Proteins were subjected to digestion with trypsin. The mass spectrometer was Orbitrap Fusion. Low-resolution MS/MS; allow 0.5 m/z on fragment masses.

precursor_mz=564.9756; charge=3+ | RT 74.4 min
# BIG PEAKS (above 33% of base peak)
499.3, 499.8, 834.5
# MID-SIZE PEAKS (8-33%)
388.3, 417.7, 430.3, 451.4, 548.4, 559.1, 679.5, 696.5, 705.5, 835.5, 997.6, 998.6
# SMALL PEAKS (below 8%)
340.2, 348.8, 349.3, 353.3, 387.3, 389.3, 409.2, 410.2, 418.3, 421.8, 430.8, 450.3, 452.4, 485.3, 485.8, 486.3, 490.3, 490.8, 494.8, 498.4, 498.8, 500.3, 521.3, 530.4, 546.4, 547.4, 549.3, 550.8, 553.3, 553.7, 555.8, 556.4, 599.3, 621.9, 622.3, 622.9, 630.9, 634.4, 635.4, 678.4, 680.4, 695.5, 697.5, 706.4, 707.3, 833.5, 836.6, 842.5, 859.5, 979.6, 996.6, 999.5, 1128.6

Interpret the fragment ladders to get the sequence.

Given a precursor m/z of 564.9756 and a charge of 3+, the neutral mass equals 1691.905 Da.

y ladder from the C-terminus, baseline water + proton = 19.018:
y1 451.4: +432.4 = K(+304.21)
y3 696.5: +245.1 = a gap that may be M + N (this step gives no order)
y4 859.5: +163.0 = Y
Gap from the last y ion to MH+: 833.4 = a gap that may be K(+304.21) + P, after taking off the terminal +304.21 (this step gives no order)

b fragments, read from the N-terminus, starting with one proton (1.007):
b(n) 634.4: +633.4 = residues left unassigned
b(n) 705.5: +71.1 = A
b(n) 834.5: +129.0 = E
b(n) 997.6: +163.1 = Y
b(n) 1128.6: +131.0 = M
Gap between the last b ion and the whole peptide (MH+, less water): 546.3 = a gap that may be K(+304.21) + N (this step gives no order)

Between the cleavages of b 1128.6 and y 451.4, by the precursor mass: 113.9 = N

Sequence with mass gaps: (633.4 Da)AEYMNK(+304.21).

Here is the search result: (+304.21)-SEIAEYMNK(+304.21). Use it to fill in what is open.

- (+304.21)-SEI: calculated 633.366, observed 633.4
The peptide's calculated mass is 1691.905 Da.

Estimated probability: 0.99
Peaks accounted for: {"y3++": 348.8, "b4++": 353.3, "b5++": 417.7, "y4++": 430.3, "y1+": 451.4, "y1+ isotope": 452.4, "b6-H2O++": 490.3, "y5++": 494.8, "b6++": 499.3, "y2-H2O+": 547.4, "y2-NH3+": 548.4, "y2-NH3+ isotope": 549.3, "b7-H2O++": 555.8, "precursor-H2O+++": 559.1, "b8++": 621.9, "b3+": 634.4, "b3+ isotope": 635.4, "y3-NH3+": 679.5, "y3-NH3+ isotope": 680.4, "y3+": 696.5, "y3+ isotope": 697.5, "b4+": 705.5, "b4+ isotope": 706.4, "b5+": 834.5, "b5+ isotope": 835.5, "y4+": 859.5, "b6+": 997.6, "b6+ isotope": 998.6, "b7+": 1128.6}